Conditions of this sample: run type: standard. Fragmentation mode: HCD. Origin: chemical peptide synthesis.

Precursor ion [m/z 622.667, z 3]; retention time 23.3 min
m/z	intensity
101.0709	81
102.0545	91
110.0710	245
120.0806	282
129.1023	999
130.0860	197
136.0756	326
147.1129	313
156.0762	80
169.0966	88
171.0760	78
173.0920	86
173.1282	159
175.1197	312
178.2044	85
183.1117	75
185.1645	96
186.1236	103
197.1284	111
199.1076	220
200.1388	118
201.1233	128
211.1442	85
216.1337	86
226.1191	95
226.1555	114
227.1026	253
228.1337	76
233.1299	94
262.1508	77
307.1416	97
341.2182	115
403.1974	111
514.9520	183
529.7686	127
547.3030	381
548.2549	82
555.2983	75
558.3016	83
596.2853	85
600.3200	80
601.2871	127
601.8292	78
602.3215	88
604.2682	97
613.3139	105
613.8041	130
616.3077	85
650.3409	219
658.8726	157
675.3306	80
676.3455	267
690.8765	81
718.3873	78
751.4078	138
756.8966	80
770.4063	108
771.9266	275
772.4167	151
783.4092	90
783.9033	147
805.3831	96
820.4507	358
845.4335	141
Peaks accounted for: y(1) (147.1129), y(3) (341.2182), y(12)^2+ (658.8726), y(14)^2+ (771.9266), y(14)^3+ (514.9520), y(15)^2+ (820.4507), y(15)^3+ (547.3030), b(2) (227.1026), y(1)-H2O (129.1023), y(1)-NH3 (130.0860), y(2)-H2O (226.1555), b(4)-H2O (403.1974), a(2) (199.1076), immonium Q (101.0709), immonium E (102.0545), immonium H (110.0710)
Interpretation: PEPPETGVSHLRPQPPK - strong
Molecular formula: C83H132N24O25
Matched intensity: 42%
Bond coverage: 5 of 16
Residues the ladder does not order: P1-E2, P4-E5, T6-Q14